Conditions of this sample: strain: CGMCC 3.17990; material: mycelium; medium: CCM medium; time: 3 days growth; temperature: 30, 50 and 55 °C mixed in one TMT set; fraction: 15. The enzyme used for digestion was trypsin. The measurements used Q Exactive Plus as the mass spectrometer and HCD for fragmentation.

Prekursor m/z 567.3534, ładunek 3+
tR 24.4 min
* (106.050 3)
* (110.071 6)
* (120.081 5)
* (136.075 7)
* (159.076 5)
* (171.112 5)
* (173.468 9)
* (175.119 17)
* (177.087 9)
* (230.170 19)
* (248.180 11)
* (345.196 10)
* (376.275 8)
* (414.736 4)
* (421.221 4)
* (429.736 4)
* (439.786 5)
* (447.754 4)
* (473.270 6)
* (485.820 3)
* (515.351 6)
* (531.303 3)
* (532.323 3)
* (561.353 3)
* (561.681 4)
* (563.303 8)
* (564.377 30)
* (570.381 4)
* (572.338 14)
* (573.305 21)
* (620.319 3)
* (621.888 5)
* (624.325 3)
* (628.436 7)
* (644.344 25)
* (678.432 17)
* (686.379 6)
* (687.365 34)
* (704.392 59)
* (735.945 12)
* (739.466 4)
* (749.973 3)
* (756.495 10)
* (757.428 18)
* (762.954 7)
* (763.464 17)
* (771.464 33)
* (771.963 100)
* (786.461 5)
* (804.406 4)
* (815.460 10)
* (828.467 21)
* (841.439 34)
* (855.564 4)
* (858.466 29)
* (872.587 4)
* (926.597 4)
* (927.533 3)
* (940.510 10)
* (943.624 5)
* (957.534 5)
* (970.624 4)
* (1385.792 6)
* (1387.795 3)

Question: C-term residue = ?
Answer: R, arginine.

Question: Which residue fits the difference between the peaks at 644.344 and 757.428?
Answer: The gap comes to 113.084. The residue that fits is leucine or isoleucine (L/I), residue mass 113.084.

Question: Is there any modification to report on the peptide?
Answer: Yes. Present: a TMT 6/10/11-plex tag on the N-terminus and a TMT 6/10/11-plex tag on K10.

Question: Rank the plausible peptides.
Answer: [TMT6plex]-DIDAIAVQLK[TMT6plex]R (confidence 99%)

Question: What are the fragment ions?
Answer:
* 175.12 = y1
* 872.59 = y5
* 943.62 = y6
* 564.38 = y8²⁺
* 621.89 = y9²⁺
* 678.43 = y10²⁺
* 345.20 = b1
* 573.31 = b3
* 644.34 = b4
* 757.43 = b5
* 828.47 = b6
* 927.53 = b7
* 763.46 = b10²⁺
* 515.35 = y2-NH3
* 628.44 = y3-NH3
* 756.50 = y4-NH3
* 855.56 = y5-NH3
* 926.60 = y6-NH3
* 561.35 = parent-H2O³⁺
* 561.68 = parent-NH3³⁺
* 230.17 = whole tag

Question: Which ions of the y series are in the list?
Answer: y1, y5, y6, y8, y9 and y10.

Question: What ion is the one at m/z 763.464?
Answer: m/z: 763.464 | Ion: b10²⁺ | Description: the first 10 residues (DIDAIAVQLK), charge 2+

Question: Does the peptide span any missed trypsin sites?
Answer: Yes, 1: after K10.